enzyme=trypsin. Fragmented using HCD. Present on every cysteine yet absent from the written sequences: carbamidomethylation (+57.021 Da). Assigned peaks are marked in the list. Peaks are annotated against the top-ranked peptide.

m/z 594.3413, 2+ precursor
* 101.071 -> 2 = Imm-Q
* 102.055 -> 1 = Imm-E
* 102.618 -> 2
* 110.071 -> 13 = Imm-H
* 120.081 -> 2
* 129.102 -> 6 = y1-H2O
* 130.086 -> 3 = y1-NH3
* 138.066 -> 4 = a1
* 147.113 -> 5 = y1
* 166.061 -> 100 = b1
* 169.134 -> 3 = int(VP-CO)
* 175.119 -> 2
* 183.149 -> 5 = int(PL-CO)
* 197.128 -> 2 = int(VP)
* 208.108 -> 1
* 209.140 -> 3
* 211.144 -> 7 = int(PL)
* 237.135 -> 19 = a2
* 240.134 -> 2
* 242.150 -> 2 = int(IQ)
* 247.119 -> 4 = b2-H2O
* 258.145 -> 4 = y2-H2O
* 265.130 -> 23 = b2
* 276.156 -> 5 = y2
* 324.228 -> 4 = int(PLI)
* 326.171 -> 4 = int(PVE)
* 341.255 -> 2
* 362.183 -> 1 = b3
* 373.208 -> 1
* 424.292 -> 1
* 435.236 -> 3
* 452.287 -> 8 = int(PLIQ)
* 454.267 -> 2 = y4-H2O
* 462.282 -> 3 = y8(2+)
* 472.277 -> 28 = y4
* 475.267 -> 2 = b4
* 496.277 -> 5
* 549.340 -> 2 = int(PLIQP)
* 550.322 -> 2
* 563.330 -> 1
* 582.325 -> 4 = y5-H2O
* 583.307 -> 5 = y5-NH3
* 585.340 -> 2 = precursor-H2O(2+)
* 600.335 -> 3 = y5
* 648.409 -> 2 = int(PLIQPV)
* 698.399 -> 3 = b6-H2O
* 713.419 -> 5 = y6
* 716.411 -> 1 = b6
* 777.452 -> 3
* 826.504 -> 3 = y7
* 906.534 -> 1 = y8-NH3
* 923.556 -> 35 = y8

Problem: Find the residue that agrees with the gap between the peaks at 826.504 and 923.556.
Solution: The distance between the peaks is 97.052, which fits the residue mass of proline (P), 97.053.

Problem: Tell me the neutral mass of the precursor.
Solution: 1186.668 Da. Working: subtract the proton mass 1.00728 from the m/z, then multiply by 2.

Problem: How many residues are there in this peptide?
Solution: The peptide is 10 residues long.

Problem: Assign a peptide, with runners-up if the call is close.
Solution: (fo)-HVPLIQPVEK
Est. probability: 0.90

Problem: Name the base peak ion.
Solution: m/z 166.061 corresponds to b1, i.e. the first residue (H), charge 1+.

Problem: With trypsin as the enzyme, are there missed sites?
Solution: No, none.

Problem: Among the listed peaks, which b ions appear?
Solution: b1, b2, b3, b4 and b6.